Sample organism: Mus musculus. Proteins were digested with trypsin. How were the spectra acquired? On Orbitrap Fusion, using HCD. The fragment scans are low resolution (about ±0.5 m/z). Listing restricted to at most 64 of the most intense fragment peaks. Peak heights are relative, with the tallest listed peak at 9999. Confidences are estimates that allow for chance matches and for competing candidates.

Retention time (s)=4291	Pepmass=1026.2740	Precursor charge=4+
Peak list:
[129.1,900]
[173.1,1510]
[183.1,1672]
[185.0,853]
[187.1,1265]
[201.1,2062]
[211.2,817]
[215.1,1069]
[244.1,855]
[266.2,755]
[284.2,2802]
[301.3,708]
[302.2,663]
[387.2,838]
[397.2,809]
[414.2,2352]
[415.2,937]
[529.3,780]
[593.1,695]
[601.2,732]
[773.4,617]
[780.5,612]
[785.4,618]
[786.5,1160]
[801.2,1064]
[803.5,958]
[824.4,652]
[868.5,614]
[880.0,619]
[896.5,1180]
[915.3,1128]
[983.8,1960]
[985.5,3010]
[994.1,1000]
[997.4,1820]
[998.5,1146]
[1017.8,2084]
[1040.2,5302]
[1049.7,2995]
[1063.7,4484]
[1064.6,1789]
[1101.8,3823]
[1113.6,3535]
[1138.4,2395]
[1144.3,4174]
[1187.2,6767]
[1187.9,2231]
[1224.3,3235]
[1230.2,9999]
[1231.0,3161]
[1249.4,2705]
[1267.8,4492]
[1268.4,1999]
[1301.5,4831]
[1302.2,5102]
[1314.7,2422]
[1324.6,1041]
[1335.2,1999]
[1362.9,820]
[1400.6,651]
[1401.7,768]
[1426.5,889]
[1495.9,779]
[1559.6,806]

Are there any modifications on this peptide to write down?
Modifications to report: none.

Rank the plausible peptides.
* VTTLEEQLAGAHQQVSALQQGAGIRDGVAEEEGTVDLGPK (confident)

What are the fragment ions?
129.1 y1-H2O, 173.1 a2, 183.1 b2-H2O, 201.1 b2, 244.1 y2, 284.2 b3-H2O or y3-NH3, 301.3 y3, 387.2 a4, 397.2 b4-H2O or y4-NH3, 414.2 y4, 529.3 y5, 773.4 a7, 780.5 y23+++, 786.5 y8, 801.2 b7, 803.5 b15++, 896.5 b8-H2O, 915.3 y9, 985.5 b9 or y20++, 997.4 y29+++, 1040.2 y31+++, 1049.7 y21++, 1063.7 y32+++, 1113.6 b11 or y22++, 1144.3 y34+++, 1187.2 y35+++, 1230.2 y36+++, 1249.4 y25++, 1267.8 y37+++, 1301.5 y38+++, 1335.2 y39+++, 1362.9 y27++, 1400.6 y14, 1426.5 y28++, 1559.6 y31++

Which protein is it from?
Liprin-alpha 4 (Ppfia4, B8QI36), residues 179 to 218.

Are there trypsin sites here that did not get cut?
The number of missed sites is 1: after R25.